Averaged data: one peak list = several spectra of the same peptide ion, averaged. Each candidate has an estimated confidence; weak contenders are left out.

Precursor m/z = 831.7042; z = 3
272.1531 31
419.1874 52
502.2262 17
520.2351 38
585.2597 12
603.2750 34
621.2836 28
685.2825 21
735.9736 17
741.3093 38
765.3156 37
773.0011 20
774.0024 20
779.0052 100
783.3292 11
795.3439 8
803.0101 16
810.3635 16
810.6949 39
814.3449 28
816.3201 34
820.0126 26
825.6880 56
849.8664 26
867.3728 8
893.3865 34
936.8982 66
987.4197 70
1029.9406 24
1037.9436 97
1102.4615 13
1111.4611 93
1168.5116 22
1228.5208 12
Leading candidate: SAIM(+15.99)TTSSAVDNAGNQIMDEEHR
Probability correct: 0.90
Other possibilities: n/a
Modifications: oxidation on M4
Molecular formula: C98H161N31O41S2
Calculated mass: 2492.0908 Da
Matched intensity: 82%
Backbone bonds with an ion: 11 of 22
Peak labels:
272.1531: b3
419.1874: b4
502.2262: b5-H2O
520.2351: b5
603.2750: b6-H2O
621.2836: b6
685.2825: y5
741.3093: y20(3+)
779.0052: y21(3+)
795.3439: b8
810.3635: prec-CH4SO(3+)
810.6949: prec-CH4SO(3+) M+1
814.3449: y14(2+)
816.3201: y6
825.6880: prec-H2O(3+)
849.8664: y15(2+)
893.3865: y16(2+)
936.8982: y17(2+)
987.4197: y18(2+)
1037.9436: y19(2+)
1102.4615: y20-H2O(2+)
1111.4611: y20(2+)
1228.5208: y10

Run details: Sample origin: Zea mays. The method of fragmentation was CID.